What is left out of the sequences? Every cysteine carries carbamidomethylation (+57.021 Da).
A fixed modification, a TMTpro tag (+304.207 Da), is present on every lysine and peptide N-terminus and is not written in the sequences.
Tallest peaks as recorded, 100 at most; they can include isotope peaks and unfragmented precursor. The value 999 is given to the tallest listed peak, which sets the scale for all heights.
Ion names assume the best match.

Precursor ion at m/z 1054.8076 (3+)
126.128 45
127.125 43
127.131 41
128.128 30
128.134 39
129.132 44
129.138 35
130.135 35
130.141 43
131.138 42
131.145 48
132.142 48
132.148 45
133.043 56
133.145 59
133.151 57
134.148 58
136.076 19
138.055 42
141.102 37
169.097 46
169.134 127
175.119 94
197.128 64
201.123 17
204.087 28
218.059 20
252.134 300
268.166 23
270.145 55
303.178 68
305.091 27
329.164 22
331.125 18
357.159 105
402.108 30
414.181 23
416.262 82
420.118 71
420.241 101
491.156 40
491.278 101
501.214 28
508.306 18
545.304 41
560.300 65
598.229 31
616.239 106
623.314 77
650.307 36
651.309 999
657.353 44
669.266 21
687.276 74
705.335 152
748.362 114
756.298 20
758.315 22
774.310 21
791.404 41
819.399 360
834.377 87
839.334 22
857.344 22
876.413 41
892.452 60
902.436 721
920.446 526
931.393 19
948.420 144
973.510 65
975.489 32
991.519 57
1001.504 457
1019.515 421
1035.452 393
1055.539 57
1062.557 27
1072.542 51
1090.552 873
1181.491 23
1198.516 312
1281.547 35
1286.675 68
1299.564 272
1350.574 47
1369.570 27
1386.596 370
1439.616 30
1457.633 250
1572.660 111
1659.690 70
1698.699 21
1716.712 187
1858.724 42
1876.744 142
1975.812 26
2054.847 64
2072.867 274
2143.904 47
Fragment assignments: 126.128 tag reporter, 127.125 tag reporter, 127.131 tag reporter, 128.128 tag reporter, 128.134 tag reporter, 129.132 tag reporter, 129.138 tag reporter, 130.135 tag reporter, 130.141 tag reporter, 131.138 tag reporter, 131.145 tag reporter, 132.142 tag reporter, 132.148 tag reporter, 133.043 imm. C(cam), 133.145 tag reporter, 133.151 tag reporter, 134.148 tag reporter, 136.076 imm. Y, 141.102 PA-CO internal, 169.097 PA internal, 169.134 PV-CO internal, 175.119 y1, 197.128 PV internal, 201.123 TV internal, 218.059 CG internal, 252.134 PAT-H2O internal, 268.166 VAP internal, 270.145 PAT internal, 303.178 y2, 305.091 CGS internal, 331.125 SNE internal, 357.159 PVC internal, 414.181 PVCG internal, 416.262 y3, 420.118 CGSD internal, 420.241 b1, 491.156 SNEC internal, 491.278 b2, 501.214 PVCGS internal, 545.304 y4, 616.239 PVCGSD internal, 623.314 a3, 651.309 b3, 705.335 y5, 748.362 b4, 791.404 a5, 819.399 b5, 834.377 y6, 892.452 a6, 902.436 b6-H2O, 920.446 b6, 931.393 y7-NH3, 948.420 y7, 991.519 a7, 1001.504 b7-H2O, 1019.515 b7, 1035.452 y8, 1062.557 a8, 1072.542 b8-H2O, 1090.552 b8, 1181.491 y9-NH3, 1198.516 y9, 1281.547 y10-H2O, 1286.675 b10, 1299.564 y10, 1369.570 y11-NH3, 1386.596 y11, 1439.616 y12-H2O, 1457.633 y12, 1572.660 y13, 1659.690 y14, 1698.699 y15-H2O, 1716.712 y15, 1858.724 y16-H2O, 1876.744 y16, 1975.812 y17, 2054.847 y18-H2O, 2072.867 y18, 2143.904 y19
Best candidate: N(deam)ACPATVAPVCGSDASTYSNECELQR
Reliability: 99%
Also possible: none in contention
Modified residues: deamidation on N1 | Calculated mass: 3161.4025 Da | Precursor mass error: -0.5 ppm | Matched intensity: 93% | Cleavages seen: 25 of 25 | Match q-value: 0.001 | From protein: Agrin (Agrn, P25304) | Residues: 95-120 | Organism: Rattus norvegicus

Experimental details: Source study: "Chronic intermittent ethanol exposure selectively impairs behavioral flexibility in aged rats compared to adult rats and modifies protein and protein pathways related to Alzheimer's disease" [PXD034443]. Sampled organism(s): Rattus norvegicus. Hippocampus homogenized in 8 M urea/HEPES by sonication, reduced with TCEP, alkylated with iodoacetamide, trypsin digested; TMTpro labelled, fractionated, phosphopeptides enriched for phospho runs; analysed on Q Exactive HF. Experimental condition: material: hippocampus; time: young adult (8 weeks old at start); tmt mix: ethanol gavage and water gavage rats; fraction: 9. Cleavage enzyme: trypsin. Instrument used: Q Exactive HF.